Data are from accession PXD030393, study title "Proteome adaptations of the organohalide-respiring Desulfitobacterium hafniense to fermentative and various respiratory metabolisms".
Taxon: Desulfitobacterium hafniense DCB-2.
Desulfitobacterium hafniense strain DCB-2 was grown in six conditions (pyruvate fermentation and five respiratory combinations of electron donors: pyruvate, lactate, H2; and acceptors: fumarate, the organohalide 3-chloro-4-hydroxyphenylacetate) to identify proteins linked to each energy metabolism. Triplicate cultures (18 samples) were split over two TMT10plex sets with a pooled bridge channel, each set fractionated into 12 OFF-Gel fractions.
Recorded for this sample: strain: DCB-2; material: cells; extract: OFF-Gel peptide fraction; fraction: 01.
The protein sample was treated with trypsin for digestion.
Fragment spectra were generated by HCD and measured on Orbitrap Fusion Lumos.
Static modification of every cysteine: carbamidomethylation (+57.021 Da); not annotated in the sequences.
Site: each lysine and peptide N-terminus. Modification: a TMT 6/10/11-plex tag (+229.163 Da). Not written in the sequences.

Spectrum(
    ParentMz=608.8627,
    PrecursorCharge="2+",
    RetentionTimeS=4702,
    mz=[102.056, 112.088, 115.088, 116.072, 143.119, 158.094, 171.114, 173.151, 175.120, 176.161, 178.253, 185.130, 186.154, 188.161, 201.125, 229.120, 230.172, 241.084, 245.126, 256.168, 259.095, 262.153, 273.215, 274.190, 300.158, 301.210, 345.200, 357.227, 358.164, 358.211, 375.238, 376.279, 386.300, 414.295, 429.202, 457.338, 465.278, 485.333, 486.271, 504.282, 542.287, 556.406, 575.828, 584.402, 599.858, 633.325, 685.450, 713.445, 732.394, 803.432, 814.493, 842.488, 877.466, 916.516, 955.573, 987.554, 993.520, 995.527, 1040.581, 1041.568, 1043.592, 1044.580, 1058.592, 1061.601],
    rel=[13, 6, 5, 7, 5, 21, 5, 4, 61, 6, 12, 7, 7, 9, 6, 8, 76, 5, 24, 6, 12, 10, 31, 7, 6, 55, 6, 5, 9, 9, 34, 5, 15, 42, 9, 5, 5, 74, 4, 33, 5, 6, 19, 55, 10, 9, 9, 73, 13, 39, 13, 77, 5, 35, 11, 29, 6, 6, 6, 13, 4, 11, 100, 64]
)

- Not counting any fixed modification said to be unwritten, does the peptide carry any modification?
  No, none to report.

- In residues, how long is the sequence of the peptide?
  The peptide is 9 residues long.

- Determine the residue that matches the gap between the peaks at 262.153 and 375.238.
  The gap comes to 113.085. The residue that fits is leucine or isoleucine (L/I), residue mass 113.084.

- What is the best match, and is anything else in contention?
  AIAVEELSR
Chance of being right: 99%
Lower-ranked matches: none

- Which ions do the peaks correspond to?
  175.120 → y1
262.153 → y2
375.238 → y3
504.282 → y4
633.325 → y5
732.394 → y6
803.432 → y7
916.516 → y8
301.210 → b1
414.295 → b2
485.333 → b3
584.402 → b4
713.445 → b5
842.488 → b6
955.573 → b7
158.094 → y1-NH3
245.126 → y2-NH3
357.227 → y3-H2O
358.211 → y3-NH3
486.271 → y4-H2O
273.215 → a1
386.300 → a2
457.338 → a3
556.406 → a4
685.450 → a5
814.493 → a6
599.858 → parent-H2O++
143.119 → internal AV-CO
171.114 → internal AV
185.130 → internal IA
201.125 → internal LS
229.120 → internal VE
241.084 → internal EE-H2O
259.095 → internal EE
300.158 → internal AVE
358.164 → internal VEE
429.202 → internal AVEE
102.056 → imm(E)
112.088 → imm(R-NH3)
230.172 → intact tag